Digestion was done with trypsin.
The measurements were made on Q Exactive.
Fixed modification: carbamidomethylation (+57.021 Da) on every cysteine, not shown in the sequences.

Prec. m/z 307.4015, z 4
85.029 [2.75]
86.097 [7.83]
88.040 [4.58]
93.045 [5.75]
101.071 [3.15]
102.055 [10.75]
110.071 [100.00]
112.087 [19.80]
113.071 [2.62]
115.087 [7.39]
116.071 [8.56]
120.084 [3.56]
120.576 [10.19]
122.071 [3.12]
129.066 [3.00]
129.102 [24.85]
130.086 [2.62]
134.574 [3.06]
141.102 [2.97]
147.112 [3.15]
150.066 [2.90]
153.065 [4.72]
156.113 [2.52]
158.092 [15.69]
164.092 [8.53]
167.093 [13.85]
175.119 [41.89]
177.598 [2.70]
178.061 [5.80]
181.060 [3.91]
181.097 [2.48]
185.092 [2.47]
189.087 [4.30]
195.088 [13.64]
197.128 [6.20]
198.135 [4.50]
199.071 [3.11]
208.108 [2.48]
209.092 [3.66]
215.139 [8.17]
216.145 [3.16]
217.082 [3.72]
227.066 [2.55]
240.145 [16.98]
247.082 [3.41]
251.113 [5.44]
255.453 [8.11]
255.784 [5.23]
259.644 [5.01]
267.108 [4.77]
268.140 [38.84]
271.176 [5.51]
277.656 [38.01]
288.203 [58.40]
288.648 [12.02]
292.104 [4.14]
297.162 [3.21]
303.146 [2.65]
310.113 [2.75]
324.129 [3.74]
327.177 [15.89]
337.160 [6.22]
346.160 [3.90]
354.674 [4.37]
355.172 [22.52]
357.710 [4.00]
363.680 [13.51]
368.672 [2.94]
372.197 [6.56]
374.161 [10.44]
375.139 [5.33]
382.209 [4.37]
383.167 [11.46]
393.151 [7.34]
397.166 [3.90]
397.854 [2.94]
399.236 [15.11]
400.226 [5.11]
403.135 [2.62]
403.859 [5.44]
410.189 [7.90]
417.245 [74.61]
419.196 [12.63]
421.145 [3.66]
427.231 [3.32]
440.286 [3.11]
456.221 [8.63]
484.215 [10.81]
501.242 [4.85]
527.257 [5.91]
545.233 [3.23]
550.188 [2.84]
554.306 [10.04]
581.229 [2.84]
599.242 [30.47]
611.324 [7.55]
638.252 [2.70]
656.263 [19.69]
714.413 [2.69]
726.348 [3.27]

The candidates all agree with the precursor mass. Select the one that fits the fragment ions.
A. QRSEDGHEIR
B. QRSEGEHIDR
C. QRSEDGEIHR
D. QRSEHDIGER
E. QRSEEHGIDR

Best fit: A
Looking at matched b and y ions, we get 10 for A, 5 for B, 8 for C, 6 for D and 5 for E.

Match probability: 99%
Interpreted peaks:
86.097,imm. L/I
88.040,imm. D
101.071,a1
102.055,imm. E
110.071,imm. H
112.087,imm. R-NH3
134.574,b2-NH3^2
158.092,y1-NH3
167.093,int(GH-CO)
175.119,y1
177.598,b3-H2O^2
189.087,int(SE-CO)
195.088,int(GH)
199.071,int(SE-H2O)
217.082,int(SE)
267.108,int(HE)
268.140,b2-NH3
271.176,y2-NH3
277.656,y4^2
288.203,y2
297.162,y5-H2O^2
303.146,precursor-NH3^4
310.113,int(DGH)
324.129,int(GHE)
354.674,y6-H2O^2
355.172,b3-NH3
363.680,y6^2
372.197,b3
397.166,b7-NH3^2
399.236,y3-H2O
417.245,y3
419.196,y7-H2O^2
484.215,b4-NH3
501.242,b4
554.306,y4
599.242,b5-NH3
611.324,y5
656.263,b6-NH3
726.348,y6